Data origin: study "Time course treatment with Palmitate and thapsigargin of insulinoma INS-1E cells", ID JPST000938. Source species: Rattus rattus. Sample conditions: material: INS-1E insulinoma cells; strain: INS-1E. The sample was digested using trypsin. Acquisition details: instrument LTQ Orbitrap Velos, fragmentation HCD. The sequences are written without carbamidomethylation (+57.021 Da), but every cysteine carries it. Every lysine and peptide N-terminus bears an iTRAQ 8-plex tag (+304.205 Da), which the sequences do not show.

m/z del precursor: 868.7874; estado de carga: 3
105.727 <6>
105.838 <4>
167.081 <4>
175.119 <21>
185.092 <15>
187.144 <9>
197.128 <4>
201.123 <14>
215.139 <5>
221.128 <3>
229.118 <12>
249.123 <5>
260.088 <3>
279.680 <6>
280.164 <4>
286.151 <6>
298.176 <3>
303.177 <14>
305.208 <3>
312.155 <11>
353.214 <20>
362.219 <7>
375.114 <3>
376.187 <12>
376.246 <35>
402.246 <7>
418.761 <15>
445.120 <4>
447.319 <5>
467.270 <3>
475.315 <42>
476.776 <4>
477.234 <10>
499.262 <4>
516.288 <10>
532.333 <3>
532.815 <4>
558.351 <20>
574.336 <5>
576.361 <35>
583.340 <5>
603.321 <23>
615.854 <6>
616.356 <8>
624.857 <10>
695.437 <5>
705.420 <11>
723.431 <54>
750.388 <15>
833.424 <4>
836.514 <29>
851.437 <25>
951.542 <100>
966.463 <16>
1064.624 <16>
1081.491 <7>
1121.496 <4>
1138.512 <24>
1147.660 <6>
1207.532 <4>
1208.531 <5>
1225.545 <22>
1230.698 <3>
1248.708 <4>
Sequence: AVTFIDLTTLSGDDTFSNVQR
Confidence in the match: 0.99
Chemical formula: C107[13C]7H182N29[15N]O39; Error: +0.7 ppm; Bond coverage: 18 of 20; Protein: deoxyribose-phosphate aldolase (Dera, F1M1H0); Position in protein: 50-70; Neutral mass: 2603.340 Da
Annotated peaks:
b6: 951.542
b4: 723.431
b2: 475.315
b1: 376.246
b3: 576.361
b5: 836.514
y7: 851.437
y10: 1138.512
y5: 603.321
y11: 1225.545
y1: 175.119
b3-H2O: 558.351
y8: 966.463
b7: 1064.624
y6: 750.388
y2: 303.177
int. VT: 201.123
int. ID: 229.118
int. FID: 376.187
b4-H2O: 705.420
int. TFID: 477.234
y4: 516.288
int. LT-CO: 187.144
y3: 402.246
y9: 1081.491
y2-NH3: 286.151
b8-H2O: 1147.660
a4: 695.437
int. LT: 215.139
int. TF: 249.123
a2: 447.319
y11-H2O isotope: 1208.531
int. LT-H2O: 197.128
y11-H2O: 1207.532
y7-H2O: 833.424
y10-NH3: 1121.496
b9-H2O: 1248.708
y4-NH3: 499.262
int. TF-CO: 221.128
int. SGDD: 375.114
whole tag: 305.208
int. SGD: 260.088